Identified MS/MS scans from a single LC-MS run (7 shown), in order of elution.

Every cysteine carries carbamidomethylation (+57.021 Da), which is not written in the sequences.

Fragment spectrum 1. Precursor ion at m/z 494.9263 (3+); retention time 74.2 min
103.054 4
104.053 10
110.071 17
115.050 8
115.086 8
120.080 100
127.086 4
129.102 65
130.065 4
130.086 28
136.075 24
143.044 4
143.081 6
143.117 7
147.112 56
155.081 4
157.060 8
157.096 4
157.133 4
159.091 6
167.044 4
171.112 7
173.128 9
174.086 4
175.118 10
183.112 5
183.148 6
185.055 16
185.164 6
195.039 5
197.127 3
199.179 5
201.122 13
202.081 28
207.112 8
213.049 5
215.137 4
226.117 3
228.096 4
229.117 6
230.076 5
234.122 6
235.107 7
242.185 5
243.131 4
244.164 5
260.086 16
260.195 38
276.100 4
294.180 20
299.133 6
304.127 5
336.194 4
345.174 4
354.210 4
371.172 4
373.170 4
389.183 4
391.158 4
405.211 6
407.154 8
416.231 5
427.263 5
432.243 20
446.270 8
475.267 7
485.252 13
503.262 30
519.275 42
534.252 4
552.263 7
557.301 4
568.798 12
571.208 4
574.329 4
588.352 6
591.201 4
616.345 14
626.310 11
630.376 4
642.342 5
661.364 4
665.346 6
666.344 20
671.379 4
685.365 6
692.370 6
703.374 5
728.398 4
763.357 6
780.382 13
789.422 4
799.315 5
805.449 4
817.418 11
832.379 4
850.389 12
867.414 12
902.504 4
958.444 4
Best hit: KVGMSISNFSGDIK 99%
Fragment assignments:
147.112: y1
260.195: y2
432.243: y4
519.275: y5
666.344: y6
780.382: y7
867.414: y8
416.231: b4
503.262: b5
616.345: b6
703.374: b7
817.418: b8
129.102: y1-H2O
130.086: y1-NH3
242.185: y2-H2O
763.357: y7-NH3
850.389: y8-NH3
485.252: b5-H2O
243.131: b5-H2O^2
685.365: b7-H2O
475.267: a5
588.352: a6
789.422: a8
157.096: int. VG
173.128: int. SI-CO
174.086: int. SN-CO
183.112: int. SI-H2O
201.122: int. SI
202.081: int. SN
207.112: int. FS-CO
229.117: int. DI
235.107: int. FS
260.086: int. SGD
276.100: int. GMS
373.170: int. SGDI
389.183: int. GMSI
407.154: int. FSGD
104.053: immonium M
120.080: immonium F

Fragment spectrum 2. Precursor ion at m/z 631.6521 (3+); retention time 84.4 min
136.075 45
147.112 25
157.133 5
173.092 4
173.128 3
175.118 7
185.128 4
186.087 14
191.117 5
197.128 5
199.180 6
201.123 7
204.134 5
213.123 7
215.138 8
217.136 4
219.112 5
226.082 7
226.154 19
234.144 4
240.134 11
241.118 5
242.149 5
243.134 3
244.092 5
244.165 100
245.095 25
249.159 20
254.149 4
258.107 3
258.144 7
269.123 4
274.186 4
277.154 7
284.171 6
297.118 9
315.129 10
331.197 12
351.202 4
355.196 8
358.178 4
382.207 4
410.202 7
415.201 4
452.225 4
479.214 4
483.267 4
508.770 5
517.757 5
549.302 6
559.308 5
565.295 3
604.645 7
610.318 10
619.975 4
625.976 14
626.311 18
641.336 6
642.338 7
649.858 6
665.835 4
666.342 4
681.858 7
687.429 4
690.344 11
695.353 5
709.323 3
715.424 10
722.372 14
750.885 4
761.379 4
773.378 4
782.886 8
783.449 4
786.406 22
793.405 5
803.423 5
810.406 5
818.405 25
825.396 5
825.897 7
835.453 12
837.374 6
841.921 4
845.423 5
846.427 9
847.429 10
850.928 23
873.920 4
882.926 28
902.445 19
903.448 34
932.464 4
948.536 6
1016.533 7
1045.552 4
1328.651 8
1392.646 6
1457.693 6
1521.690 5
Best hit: KEASDLLRSELM[+15.9949]MEPK 95%
Fragment assignments:
147.112: y1
244.165: y2
681.858: y11^2
782.886: y13^2
818.405: y14^2
882.926: y15^2
258.144: b2
565.295: b10^2
695.353: b12^2
825.396: b14^2
873.920: b15^2
226.154: y2-H2O
355.196: y3-H2O
649.858: y11-CH4SO^2
750.885: y13-CH4SO^2
786.406: y14-CH4SO^2
850.928: y15-CH4SO^2
240.134: b2-H2O
241.118: b2-NH3
626.311: b6-H2O
610.318: precursor-CH4SO^3
625.976: precursor-NH3^3
825.897: b14^2 13C
Looks chimeric with: ENALLYSDIPK/2 at m/z 631.84, with b2 244.092, b3 315.129, y5 559.308, y6 722.372, y7 835.453, y8 948.536

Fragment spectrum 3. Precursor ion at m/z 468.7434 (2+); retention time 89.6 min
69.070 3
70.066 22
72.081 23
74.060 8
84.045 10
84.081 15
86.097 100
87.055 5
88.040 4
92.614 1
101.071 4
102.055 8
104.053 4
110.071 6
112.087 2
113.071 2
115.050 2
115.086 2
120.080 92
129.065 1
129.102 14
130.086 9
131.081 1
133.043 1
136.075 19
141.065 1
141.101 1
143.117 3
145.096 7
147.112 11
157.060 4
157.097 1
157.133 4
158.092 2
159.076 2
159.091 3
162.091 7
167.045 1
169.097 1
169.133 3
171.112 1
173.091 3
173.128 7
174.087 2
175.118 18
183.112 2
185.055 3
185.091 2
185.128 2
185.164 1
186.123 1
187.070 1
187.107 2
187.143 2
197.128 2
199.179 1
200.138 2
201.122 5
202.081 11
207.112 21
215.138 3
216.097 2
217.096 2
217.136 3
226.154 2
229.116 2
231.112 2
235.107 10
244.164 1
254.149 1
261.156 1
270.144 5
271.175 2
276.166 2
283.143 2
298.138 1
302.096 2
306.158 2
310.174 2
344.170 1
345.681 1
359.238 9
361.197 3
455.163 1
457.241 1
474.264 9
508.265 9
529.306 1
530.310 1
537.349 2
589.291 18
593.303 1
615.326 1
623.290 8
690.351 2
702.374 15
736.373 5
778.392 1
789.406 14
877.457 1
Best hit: FSIDDALR 99%
Fragment assignments:
175.118: y1
359.238: y3
474.264: y4
589.291: y5
702.374: y6
789.406: y7
235.107: b2
158.092: y1-NH3
271.175: y2-NH3
457.241: y4-NH3
217.096: b2-H2O
207.112: a2
157.133: int. AL-CO
159.076: int. DA-CO
173.128: int. SI-CO
183.112: int. SI-H2O
185.128: int. AL
187.070: int. DA
201.122: int. SI
229.116: int. ID
302.096: int. DDA
86.097: immonium L/I
88.040: immonium D
112.087: immonium R-NH3
120.080: immonium F

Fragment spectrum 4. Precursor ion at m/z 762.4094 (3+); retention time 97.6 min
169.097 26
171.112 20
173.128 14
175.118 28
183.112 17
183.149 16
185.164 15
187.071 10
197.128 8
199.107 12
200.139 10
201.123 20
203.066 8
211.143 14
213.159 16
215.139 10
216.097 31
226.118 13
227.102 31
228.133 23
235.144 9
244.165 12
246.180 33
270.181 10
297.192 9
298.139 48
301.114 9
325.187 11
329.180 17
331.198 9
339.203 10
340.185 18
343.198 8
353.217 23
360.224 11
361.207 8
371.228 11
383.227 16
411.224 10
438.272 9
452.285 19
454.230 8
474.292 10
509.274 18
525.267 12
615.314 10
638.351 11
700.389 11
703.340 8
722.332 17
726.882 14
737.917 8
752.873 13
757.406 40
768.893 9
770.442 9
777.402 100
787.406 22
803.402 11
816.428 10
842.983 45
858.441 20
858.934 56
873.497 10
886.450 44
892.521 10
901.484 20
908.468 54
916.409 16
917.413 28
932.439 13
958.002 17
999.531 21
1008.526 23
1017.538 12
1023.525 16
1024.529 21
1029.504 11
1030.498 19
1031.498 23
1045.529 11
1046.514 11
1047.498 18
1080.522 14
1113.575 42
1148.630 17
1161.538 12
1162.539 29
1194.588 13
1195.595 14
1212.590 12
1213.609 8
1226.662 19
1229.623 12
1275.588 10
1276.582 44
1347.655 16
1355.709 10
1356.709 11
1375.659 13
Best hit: GLVTVVYPAGVPDSQLETQRR 99%
Fragment assignments:
175.118: y1
1017.538: y8
509.274: y8^2
1229.623: y10
615.314: y10^2
777.402: y14^2
858.934: y15^2
908.468: y16^2
958.002: y17^2
1008.526: y18^2
171.112: b2
270.181: b3
371.228: b4
1355.709: b14
999.531: y8-H2O
1212.590: y10-NH3
768.893: y14-NH3^2
353.217: b4-H2O
452.285: b5-H2O
226.118: int. PAG
228.133: int. AGV
325.187: int. PAGV
329.180: int. SQL
1356.709: b14 13C

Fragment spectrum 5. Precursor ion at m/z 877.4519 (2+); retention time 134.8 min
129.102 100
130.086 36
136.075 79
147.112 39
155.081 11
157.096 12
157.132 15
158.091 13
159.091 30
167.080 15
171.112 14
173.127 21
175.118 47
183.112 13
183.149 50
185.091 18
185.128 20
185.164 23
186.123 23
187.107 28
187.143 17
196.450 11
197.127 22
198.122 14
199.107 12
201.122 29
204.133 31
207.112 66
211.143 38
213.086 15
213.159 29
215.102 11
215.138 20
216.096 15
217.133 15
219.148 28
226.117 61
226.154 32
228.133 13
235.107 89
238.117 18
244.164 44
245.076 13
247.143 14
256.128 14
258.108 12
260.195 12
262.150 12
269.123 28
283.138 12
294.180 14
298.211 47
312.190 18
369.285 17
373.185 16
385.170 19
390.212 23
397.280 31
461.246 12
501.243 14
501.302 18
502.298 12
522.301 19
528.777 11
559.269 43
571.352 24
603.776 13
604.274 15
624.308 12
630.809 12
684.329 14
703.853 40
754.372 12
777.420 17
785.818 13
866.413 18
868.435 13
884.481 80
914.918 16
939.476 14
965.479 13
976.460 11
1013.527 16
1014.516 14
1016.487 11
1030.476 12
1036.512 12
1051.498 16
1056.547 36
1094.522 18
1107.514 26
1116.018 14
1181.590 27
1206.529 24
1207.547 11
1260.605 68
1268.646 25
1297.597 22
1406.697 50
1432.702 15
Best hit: SFIPQFQEGAFANGKL 90%
Fragment assignments:
260.195: y2
502.298: y5
777.420: y8
1181.590: y11
1406.697: y13
703.853: y13^2
235.107: b2
1016.487: b9-H2O
207.112: a2
868.435: precursor-H2O^2

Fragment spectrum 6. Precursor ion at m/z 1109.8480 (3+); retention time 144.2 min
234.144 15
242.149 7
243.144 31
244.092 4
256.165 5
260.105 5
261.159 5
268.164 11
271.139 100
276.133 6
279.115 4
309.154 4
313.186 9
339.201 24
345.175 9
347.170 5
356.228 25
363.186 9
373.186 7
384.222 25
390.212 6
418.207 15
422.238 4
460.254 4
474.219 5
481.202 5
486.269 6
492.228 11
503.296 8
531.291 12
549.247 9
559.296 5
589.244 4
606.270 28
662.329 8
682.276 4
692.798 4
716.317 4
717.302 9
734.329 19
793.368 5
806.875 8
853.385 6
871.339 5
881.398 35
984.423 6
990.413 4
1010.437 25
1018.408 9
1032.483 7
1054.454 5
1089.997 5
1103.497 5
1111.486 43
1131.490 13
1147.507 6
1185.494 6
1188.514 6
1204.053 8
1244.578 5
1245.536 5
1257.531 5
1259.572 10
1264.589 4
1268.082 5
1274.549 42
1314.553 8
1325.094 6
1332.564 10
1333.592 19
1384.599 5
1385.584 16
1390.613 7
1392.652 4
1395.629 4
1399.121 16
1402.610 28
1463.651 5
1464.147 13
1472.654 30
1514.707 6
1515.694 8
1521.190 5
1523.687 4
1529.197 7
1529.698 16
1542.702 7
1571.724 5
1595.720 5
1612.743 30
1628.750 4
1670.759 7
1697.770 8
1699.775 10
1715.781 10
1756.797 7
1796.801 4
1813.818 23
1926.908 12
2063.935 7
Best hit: GAAAIFMMQLDDHLGGSPIQYTEFQNEESK 99%
Fragment assignments:
234.144: y2
363.186: y3
492.228: y4
606.270: y5
734.329: y6
881.398: y7
1010.437: y8
1111.486: y9
1274.549: y10
1402.610: y11
1515.694: y12
1612.743: y13
806.875: y13^2
1699.775: y14
1756.797: y15
1813.818: y16
1926.908: y17
1032.483: y18^2
1089.997: y19^2
1147.507: y20^2
1204.053: y21^2
1268.082: y22^2
1333.592: y23^2
1399.121: y24^2
1472.654: y25^2
1529.197: y26^2
271.139: b4
384.222: b5
531.291: b6
662.329: b7
793.368: b8
1514.707: b14
1571.724: b15
1628.750: b16
1715.781: b17
345.175: y3-H2O
474.219: y4-H2O
589.244: y5-NH3
716.317: y6-H2O
717.302: y6-NH3
1257.531: y10-NH3
1385.584: y11-NH3
1595.720: y13-NH3
1796.801: y16-NH3
1259.572: y22-NH3^2
1325.094: y23-NH3^2
1390.613: y24-NH3^2
1463.651: y25-H2O^2
1464.147: y25-NH3^2
1384.599: b13-NH3
692.798: b13-NH3^2
1697.770: b17-H2O
243.144: a4
356.228: a5
503.296: a6
242.149: int. QL
244.092: int. NE
256.165: int. AAI
260.105: int. MQ
261.159: int. IF
276.133: int. FQ
279.115: int. FM
339.201: int. PIQ
373.186: int. MQL
481.202: int. LDDH
1529.698: y26^2 13C

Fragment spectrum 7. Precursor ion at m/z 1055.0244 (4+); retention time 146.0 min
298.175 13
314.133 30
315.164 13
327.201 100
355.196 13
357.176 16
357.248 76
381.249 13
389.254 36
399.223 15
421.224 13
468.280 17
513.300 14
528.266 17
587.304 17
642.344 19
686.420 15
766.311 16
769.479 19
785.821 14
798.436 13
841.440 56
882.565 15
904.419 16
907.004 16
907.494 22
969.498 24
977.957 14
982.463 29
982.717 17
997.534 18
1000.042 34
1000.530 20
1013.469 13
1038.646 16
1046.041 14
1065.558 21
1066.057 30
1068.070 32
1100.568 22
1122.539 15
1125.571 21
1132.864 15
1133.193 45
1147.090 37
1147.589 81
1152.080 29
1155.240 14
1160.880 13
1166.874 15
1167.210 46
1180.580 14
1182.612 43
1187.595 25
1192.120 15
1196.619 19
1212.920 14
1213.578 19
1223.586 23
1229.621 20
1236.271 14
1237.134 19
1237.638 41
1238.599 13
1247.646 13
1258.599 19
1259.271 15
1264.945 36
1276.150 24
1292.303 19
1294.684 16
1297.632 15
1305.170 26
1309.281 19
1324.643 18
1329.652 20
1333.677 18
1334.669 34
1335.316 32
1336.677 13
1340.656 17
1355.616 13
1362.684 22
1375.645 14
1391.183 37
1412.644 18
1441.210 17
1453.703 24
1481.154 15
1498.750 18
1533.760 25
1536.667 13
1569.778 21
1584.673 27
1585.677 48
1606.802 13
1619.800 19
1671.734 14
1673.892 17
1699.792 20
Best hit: VVQVSAGDSHTAALTDDGTVYMWGAFRDNNGVIGLLEPLK 90%
Fragment assignments:
357.248: y3
769.479: y7
882.565: y8
1038.646: y10
907.004: y17^2
1000.042: y18^2
1065.558: y19^2
1147.090: y20^2
1196.619: y21^2
1441.210: y26^2
1125.571: y31^3
1297.632: y37^3
327.201: b3
513.300: b5
1223.586: b13
1336.677: b14
468.280: y4-H2O
1324.643: y24-NH3^2
904.419: b19-H2O^2
315.164: int. QVS
1066.057: y19^2 13C
1147.589: y20^2 13C

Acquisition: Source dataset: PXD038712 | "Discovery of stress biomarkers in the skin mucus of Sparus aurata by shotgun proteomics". Sampled organism(s): Sparus aurata. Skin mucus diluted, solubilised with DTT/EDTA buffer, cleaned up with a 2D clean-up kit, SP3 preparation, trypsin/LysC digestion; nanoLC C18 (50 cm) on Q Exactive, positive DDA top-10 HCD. Sample details: material: skin mucus; treatment: hypoxia. Peptides were generated by digestion with trypsin. Acquisition instrument: Q Exactive.